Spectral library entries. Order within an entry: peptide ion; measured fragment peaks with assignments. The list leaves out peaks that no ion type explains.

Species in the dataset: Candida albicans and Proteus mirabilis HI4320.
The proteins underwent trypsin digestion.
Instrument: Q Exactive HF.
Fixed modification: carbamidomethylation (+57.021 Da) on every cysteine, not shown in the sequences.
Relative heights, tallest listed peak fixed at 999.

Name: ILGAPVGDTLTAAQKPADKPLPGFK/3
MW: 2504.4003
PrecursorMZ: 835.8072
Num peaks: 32
120.081 69 F immonium
129.102 226 y1-H2O
147.113 61 y1
199.180 999 a2
226.118 96 internal-GAP
227.176 544 b2
242.149 123 internal-LGA
244.128 51 internal-TAA
254.151 85 internal-PVG
274.104 43 internal-GDT
284.196 975 b3
294.180 67 y2
302.149 43 internal-PGF
327.239 105 a4
330.167 71 internal-DTL
355.235 56 b4
369.175 339 internal-PVGD
412.218 117 internal-KPAD
430.246 59 y4-H2O
431.214 90 internal-DTLT
448.256 946 y4
470.226 157 internal-PVGDT
583.306 112 internal-PVGDTL
622.354 123 internal-PADKPL
658.397 273 y6
786.486 235 y7
972.558 53 y9
1069.606 421 y10
1197.685 121 y11
1396.785 69 y13
1467.808 55 y14
1568.896 82 y15
Match confidence: secure

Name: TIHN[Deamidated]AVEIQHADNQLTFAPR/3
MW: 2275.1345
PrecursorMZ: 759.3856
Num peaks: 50
120.081 112 F immonium
143.118 154 internal-AV-CO
171.113 147 internal-AV
175.119 200 y1
181.109 150 internal-HA-CO
187.070 79 internal-N[Deamidated]A
187.144 999 a2
197.128 98 b2-H2O
209.102 195 internal-HA
215.139 130 b2
229.117 156 internal-VE
242.150 69 internal-IQ
251.150 110 internal-IH
253.093 535 internal-HN[Deamidated]
255.145 369 y2-NH3
266.123 55 internal-QH
272.172 456 y2
286.138 163 internal-N[Deamidated]AV
300.156 146 internal-AVE
324.129 298 internal-HN[Deamidated]A
326.182 68 y3-NH3
334.186 177 b3-H2O
343.209 317 y3
352.198 596 b3
413.239 52 internal-AVEI
415.181 304 internal-N[Deamidated]AVE
423.196 146 internal-HN[Deamidated]AV
467.226 101 b4
490.278 295 y4
538.261 96 b5
591.326 481 y5
635.316 60 y11^2+
635.821 82 y11^2+ M+1
637.328 179 b6
704.410 332 y6
748.363 57 b7-H2O
766.372 194 b7
815.446 51 y7-NH3
832.462 167 y7
879.449 97 b8
929.490 76 y8-NH3
946.511 503 y8
1007.511 135 b9
1044.509 60 y9-NH3
1061.540 535 y9
1115.545 81 y10-NH3
1132.573 785 y10
1269.633 388 y11
1380.660 108 y12-NH3
1397.679 153 y12
Match confidence: secure

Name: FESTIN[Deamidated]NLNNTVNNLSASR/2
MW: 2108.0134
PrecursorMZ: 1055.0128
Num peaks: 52
120.081 934 F immonium
158.093 90 y1-NH3
161.092 73 internal-ST-CO
171.077 133 internal-ST-H2O
175.119 400 y1
187.144 180 internal-TI-CO
189.086 139 internal-ST
200.140 74 internal-NL-CO
215.139 77 internal-TI
228.134 107 internal-NL
229.094 127 internal-NN
229.116 44 internal-IN[Deamidated]
230.077 107 internal-N[Deamidated]N
245.124 70 y2-NH3
249.123 715 a2
262.151 268 y2
277.118 999 b2
284.160 181 internal-STI-H2O
302.171 47 internal-STI
333.188 294 y3
342.176 100 internal-NLN
343.159 133 internal-IN[Deamidated]N
346.140 281 b3-H2O
364.148 138 b3
417.200 77 internal-STIN[Deamidated]
420.221 778 y4
447.187 437 b4-H2O
465.200 86 b4
533.308 267 y5
630.319 122 y6-NH3
647.349 310 y6
744.364 156 y7-NH3
761.389 701 y7
843.436 46 y8-NH3
860.456 360 y8
920.441 48 b8
943.502 42 y9-H2O
961.505 373 y9
1057.535 58 y10-H2O
1058.526 113 y10-NH3
1075.548 437 y10
1171.592 44 y11-H2O
1172.565 208 y11-NH3
1189.593 661 y11
1285.648 46 y12-NH3
1286.640 62 y12-NH3 M+1
1302.686 191 y12
1399.689 68 y13-NH3
1416.722 250 y13
1514.729 185 y14-NH3
1531.745 539 y14
1644.827 83 y15
Match confidence: secure

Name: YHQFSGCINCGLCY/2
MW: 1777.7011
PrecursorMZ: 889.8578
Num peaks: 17
120.081 305 F immonium
133.043 781 C(cam) immonium
136.076 433 Y immonium
182.082 140 y1
273.135 205 a2
301.131 910 b2
324.101 465 y2-H2O
331.144 303 internal-GCI
332.102 199 internal-NCG
342.111 999 y2
363.167 166 internal-QFS
420.186 180 internal-QFSG
429.189 612 b3
445.186 157 internal-GCIN
720.311 115 b6
880.343 254 b7
993.427 150 b8
Match confidence: secure

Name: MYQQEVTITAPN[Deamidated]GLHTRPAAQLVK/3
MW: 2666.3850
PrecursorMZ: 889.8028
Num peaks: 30
129.102 205 y1-H2O
130.086 267 y1-NH3
136.075 575 Y immonium
147.113 470 y1
246.181 261 y2
267.116 999 a2
295.111 265 b2
298.177 356 internal-TIT-H2O
312.153 188 internal-EVT-H2O
316.186 232 internal-TIT
330.165 255 internal-EVT
341.218 175 internal-QLV
357.175 178 internal-QEV
359.266 136 y3
368.155 165 internal-QQE-H2O
386.167 223 internal-QQE
420.188 168 internal-YQQ
423.173 443 b3
551.238 240 b4
645.883 167 y12^2+
680.271 178 b5
726.453 174 y7
751.924 315 y14^2+
834.379 151 b15-NH3^2+
837.966 142 y16^2+
838.466 188 y16^2+ M+1
945.034 116 y18^2+
983.600 191 y9
1290.760 385 y12
1502.845 713 y14
Match confidence: secure

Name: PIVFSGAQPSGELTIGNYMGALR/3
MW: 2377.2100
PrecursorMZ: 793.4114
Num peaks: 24
120.081 221 F immonium
136.075 228 Y immonium
175.119 511 y1
183.149 660 a2
185.129 99 internal-AL
187.144 211 internal-LT-CO
211.144 654 b2
215.138 114 internal-LT
235.108 115 internal-FS
274.104 136 internal-SGE
310.213 362 b3
371.157 303 internal-PSGE
416.262 204 y4
484.238 108 internal-PSGEL
544.310 112 b5
547.304 242 y5
672.373 108 b7
710.366 192 y6
783.411 108 b8-NH3
800.425 329 b8
824.405 126 y7
881.428 999 y8
994.508 361 y9
1095.549 311 y10
Match confidence: secure